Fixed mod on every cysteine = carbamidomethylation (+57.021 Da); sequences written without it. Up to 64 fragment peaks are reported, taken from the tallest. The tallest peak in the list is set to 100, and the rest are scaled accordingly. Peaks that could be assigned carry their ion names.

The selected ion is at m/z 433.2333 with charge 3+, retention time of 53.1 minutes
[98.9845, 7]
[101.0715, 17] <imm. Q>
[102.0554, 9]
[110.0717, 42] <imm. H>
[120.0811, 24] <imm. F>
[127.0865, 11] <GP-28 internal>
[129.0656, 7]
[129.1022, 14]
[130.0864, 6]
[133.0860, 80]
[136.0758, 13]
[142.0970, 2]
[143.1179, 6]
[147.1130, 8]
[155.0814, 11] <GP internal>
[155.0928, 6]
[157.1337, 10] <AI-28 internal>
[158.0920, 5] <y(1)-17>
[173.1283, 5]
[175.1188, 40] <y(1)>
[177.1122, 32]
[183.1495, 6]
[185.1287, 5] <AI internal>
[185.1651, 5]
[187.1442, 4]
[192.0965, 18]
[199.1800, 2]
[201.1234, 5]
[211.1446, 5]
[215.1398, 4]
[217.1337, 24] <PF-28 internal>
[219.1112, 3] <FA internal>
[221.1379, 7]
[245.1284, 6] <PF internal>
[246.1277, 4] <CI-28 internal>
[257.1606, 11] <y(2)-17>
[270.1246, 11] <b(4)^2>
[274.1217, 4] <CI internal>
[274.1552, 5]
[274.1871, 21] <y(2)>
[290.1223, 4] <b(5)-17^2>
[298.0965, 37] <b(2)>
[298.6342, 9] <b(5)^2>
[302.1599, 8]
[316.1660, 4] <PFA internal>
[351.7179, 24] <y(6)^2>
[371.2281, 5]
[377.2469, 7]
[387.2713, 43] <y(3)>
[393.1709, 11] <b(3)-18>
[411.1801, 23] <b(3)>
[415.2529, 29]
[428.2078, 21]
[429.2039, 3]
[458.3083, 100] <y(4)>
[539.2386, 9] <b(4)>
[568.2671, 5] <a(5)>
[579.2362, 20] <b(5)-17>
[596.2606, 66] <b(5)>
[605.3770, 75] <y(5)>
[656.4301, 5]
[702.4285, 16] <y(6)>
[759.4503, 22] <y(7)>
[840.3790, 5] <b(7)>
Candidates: {"HCIQGPFAIVR": "99%"}
Mass error: +1.5 ppm
Share of listed intensity explained: 68%
Bonds covered: 9 of 10
From protein: Uridine phosphorylase 1 (GL50803_009779, E2RU95)
Residues: 91-101
Residues the ladder does not order: H1-C2

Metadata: The material is from Giardia lamblia ATCC 50803. Sample details: material: trophozoite cells; medium: TYI-S-33; strain: WB-C6; genotype: parental, metronidazole sensitive. Proteins were subjected to digestion with trypsin. Spectra from Q Exactive Plus, fragmentation method HCD.